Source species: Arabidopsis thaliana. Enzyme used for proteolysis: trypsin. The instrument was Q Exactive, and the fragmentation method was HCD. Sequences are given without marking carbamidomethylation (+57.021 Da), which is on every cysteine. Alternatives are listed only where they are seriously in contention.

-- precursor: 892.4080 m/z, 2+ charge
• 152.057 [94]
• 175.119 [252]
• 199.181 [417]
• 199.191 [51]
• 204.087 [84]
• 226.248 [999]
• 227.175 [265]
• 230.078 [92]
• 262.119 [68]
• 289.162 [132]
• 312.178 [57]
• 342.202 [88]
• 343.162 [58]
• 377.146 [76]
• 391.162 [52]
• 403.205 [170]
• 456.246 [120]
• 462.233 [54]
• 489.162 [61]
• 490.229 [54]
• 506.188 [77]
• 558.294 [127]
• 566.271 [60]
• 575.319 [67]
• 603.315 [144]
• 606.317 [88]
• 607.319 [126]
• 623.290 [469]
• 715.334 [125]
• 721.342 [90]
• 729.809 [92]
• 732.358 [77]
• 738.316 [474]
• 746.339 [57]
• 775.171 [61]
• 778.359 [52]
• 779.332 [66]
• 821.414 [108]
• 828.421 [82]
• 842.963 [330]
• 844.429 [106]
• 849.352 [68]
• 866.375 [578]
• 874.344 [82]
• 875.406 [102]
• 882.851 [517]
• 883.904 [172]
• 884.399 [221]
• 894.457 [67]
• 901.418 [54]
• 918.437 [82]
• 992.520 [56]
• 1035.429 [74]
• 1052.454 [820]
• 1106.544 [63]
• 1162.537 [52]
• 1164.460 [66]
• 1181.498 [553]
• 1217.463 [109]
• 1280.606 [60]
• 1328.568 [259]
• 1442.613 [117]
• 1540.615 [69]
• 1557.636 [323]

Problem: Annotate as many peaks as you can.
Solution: y1 175.119; a2 199.181; b2 227.175; int DN 230.078; int NF 262.119; y2 289.162; b3 342.202; int LDN 343.162; int DNF 377.146; int NFE 391.162; y3 403.205; b4 456.246; int LDNF 490.229; int DNFE 506.188; y4 566.271; a5 575.319; b5 603.315; y5 623.290; b6-NH3 715.334; b6 732.358; y6 738.316; y7-NH3 849.352; y7 866.375; b7-NH3 901.418; b7 918.437; y8-NH3 1035.429; y8 1052.454; y9 1181.498; y10 1328.568; y11 1442.613; y12-NH3 1540.615; y12 1557.636

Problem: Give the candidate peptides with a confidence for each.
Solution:
* LLDNFEWQDGYNNR (0.99)